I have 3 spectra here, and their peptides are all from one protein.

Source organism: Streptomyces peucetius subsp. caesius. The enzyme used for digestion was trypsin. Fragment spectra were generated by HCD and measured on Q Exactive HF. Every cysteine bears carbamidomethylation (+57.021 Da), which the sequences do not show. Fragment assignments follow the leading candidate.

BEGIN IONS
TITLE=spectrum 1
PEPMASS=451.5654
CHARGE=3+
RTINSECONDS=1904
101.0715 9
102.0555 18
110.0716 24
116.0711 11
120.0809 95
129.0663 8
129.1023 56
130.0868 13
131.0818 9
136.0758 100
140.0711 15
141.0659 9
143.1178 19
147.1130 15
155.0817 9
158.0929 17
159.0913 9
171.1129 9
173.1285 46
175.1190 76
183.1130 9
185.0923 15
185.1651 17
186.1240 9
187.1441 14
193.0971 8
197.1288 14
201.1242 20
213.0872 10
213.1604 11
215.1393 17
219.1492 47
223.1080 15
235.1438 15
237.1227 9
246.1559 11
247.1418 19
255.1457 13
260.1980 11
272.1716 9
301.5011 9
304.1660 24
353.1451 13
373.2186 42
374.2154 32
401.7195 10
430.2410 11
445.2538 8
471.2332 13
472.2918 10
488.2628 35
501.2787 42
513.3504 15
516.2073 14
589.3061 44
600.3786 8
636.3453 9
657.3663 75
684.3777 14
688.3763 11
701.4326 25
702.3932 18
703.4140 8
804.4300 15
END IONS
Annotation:
a1: 102.0555
immonium Y: 136.0758
y1-NH3: 158.0929
y1: 175.1190
b2-H2O: 213.0872
y2: 246.1559
y4: 374.2154
y5-NH3: 471.2332
y5: 488.2628
y6: 589.3061
y7-H2O: 684.3777
y7: 702.3932
Call: ETASYVLTNGAAR [99%]

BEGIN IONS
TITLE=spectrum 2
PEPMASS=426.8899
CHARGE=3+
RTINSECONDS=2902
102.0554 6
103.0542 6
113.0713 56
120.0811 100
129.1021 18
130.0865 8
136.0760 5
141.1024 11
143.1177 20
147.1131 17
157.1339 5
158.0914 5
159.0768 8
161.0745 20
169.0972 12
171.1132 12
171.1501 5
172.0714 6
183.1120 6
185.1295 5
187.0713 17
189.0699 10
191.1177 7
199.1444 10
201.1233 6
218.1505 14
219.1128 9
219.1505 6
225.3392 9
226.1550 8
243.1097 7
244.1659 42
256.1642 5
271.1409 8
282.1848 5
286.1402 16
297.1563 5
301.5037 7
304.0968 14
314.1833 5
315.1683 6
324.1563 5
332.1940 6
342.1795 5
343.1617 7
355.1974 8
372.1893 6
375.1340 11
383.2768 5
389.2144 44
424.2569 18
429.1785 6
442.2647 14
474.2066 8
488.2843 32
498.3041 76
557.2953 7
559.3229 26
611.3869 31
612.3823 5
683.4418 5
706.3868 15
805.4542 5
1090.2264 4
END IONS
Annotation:
immonium F: 120.0811
y1-H2O: 129.1021
y1-NH3: 130.0865
y1: 147.1131
a2: 161.0745
b2: 189.0699
y2-NH3: 201.1233
y2: 218.1505
GNA internal: 243.1097
VGN internal: 271.1409
DAV internal: 286.1402
b3: 304.0968
y3-H2O: 314.1833
y3-NH3: 315.1683
y3: 332.1940
AVGN internal: 342.1795
y4-NH3: 372.1893
b4: 375.1340
y4: 389.2144
b5: 474.2066
y5: 488.2843
y6: 559.3229
y7: 706.3868
y8: 805.4542
Call: GMDAVVFAVGNAK [99%]

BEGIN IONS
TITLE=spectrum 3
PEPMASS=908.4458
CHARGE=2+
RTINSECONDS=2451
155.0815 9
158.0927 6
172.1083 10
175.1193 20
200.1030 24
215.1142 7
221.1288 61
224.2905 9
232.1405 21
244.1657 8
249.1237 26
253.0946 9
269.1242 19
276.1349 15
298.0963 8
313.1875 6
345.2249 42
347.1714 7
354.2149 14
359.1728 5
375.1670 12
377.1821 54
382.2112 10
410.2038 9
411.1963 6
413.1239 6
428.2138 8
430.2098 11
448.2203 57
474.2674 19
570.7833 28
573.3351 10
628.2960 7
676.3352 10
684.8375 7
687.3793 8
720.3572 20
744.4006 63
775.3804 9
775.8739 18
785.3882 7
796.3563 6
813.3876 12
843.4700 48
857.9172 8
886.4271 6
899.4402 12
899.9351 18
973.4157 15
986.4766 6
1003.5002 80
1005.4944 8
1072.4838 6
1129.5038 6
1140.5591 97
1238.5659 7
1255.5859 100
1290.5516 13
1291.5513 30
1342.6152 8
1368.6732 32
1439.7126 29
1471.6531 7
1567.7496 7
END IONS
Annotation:
y1-NH3: 158.0927
QA-CO internal: 172.1083
y1: 175.1193
QA internal: 200.1030
y2-NH3: 215.1142
a2: 221.1288
y2: 232.1405
b2: 249.1237
DH internal: 253.0946
FQ internal: 276.1349
HC internal: 298.0963
QAI internal: 313.1875
y3: 345.2249
FQA internal: 347.1714
b3-H2O: 359.1728
b3: 377.1821
DHC internal: 413.1239
QAID internal: 428.2138
b4-H2O: 430.2098
b4: 448.2203
y4: 474.2674
y10++: 570.7833
y5: 573.3351
y11++: 628.2960
b6: 676.3352
y12++: 684.8375
y6: 687.3793
y13++: 720.3572
y7: 744.4006
y14-H2O++: 775.3804
y14-NH3++: 775.8739
b7-NH3: 796.3563
b7: 813.3876
y8: 843.4700
y15++: 857.9172
p-H2O++: 899.4402
p-NH3++: 899.9351
b8: 973.4157
y9-NH3: 986.4766
y9: 1003.5002
b9: 1072.4838
b10: 1129.5038
y10: 1140.5591
y11-NH3: 1238.5659
y11: 1255.5859
b12: 1342.6152
y12: 1368.6732
y13: 1439.7126
b13: 1471.6531
Call: TFQAIDHCVGNVELGR [99%]

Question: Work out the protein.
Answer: 4-hydroxyphenylpyruvate dioxygenase (hppD, A0ABY6I8Q6).

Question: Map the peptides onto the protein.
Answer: GMDAVVFAVGNAK (22-34), ETASYVLTNGAAR (60-72), TFQAIDHCVGNVELGR (181-196).

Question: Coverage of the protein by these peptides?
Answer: The peptides include 42 of the 381 residues of the protein (11%).